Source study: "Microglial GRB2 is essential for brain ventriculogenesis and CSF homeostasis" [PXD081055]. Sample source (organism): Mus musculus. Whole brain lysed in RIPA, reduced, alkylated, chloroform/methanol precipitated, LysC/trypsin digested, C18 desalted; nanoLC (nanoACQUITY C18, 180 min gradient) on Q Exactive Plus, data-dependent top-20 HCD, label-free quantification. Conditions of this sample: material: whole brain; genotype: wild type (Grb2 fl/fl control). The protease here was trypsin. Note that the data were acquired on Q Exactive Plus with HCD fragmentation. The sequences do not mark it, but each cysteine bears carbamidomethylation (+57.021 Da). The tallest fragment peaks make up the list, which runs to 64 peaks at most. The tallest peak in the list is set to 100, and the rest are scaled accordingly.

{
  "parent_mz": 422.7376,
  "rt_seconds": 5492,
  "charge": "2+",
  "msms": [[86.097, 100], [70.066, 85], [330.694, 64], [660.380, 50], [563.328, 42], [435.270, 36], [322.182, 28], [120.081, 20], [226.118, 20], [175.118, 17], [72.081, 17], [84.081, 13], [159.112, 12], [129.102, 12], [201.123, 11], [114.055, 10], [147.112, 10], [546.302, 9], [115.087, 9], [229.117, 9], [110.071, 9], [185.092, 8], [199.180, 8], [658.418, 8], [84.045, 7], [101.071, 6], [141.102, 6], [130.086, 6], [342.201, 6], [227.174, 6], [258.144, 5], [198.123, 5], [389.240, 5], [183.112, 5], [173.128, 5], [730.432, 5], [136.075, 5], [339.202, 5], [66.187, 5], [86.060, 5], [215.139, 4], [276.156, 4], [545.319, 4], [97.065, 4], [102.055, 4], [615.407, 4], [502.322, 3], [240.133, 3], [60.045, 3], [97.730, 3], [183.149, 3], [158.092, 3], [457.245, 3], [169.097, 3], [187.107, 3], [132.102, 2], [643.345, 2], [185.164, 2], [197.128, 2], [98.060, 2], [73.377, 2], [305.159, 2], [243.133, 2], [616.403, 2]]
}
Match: (ac)-AAPQLFR (high)
Modified residues: acetylation on the N-terminus; Molecular formula: C39H61N11O10; Theoretical neutral mass: 843.4603 Da; Matched intensity: 70%; Backbone bonds with an ion: 6 of 6; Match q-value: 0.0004; Protein match: 3-mercaptopyruvate sulfurtransferase (Mpst, Q99J99); Location: 2-8; Residues the ladder does not order: none
Interpreted peaks:
86.097 Imm-L/I
70.066 Imm-P
330.694 y5++
660.380 y5
563.328 y4
435.270 y3
322.182 y2
120.081 Imm-F
226.118 int(PQ)
175.118 y1
114.055 b1
546.302 y4-NH3
185.092 b2
84.045 Imm-Q-NH3
101.071 Imm-Q
141.102 int(AP-CO)
198.123 int(PQ-CO)
339.202 int(PQL)
86.060 a1
545.319 y4-H2O
158.092 y1-NH3
169.097 int(AP)
305.159 y2-NH3